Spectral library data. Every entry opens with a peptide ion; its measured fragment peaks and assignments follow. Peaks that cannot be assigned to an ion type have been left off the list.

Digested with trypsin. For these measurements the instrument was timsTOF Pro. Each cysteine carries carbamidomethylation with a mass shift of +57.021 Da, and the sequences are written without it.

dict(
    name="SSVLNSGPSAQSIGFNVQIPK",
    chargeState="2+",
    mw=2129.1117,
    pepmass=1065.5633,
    productMz=[2130.112,1856.984,1743.892,1230.683,1228.609,1210.604,1102.622,1057.039,1015.588,902.508,900.436,845.486,698.420,645.317,628.289,584.381,501.262,485.304,387.225,357.246,244.165],
    y=[100,3,4,2,3,2,3,3,1,11,1,2,3,2,1,1,1,2,2,2,2],
    label=["precursor","y18","y17","y11","b13","b13-H2O","y10","precursor-NH3 2+","y9","y8","b10","y7","y6","b7","b7-NH3","y5","b5","y4","b4","y3","y2"]
)
Match probability: 99%

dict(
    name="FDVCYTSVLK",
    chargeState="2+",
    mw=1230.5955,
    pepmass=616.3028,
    productMz=[1084.530,969.507,870.438,855.329,710.406,547.346,522.206,446.292,263.102],
    y=[27,54,100,10,88,44,18,11,17],
    label=["y9","y8","y7","b7-H2O","y6","y5","b4","y4","b2"]
)
Match probability: 99%

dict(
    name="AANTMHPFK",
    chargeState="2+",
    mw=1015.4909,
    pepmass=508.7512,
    productMz=[1016.496,874.415,760.372,723.319,659.328,500.238,429.194,391.233,294.185],
    y=[79,100,14,17,21,20,23,49,14],
    label=["precursor","y7","y6","b7","y5","precursor-NH3 2+","y7-NH3 2+","y3","y2"]
)
Match probability: 98%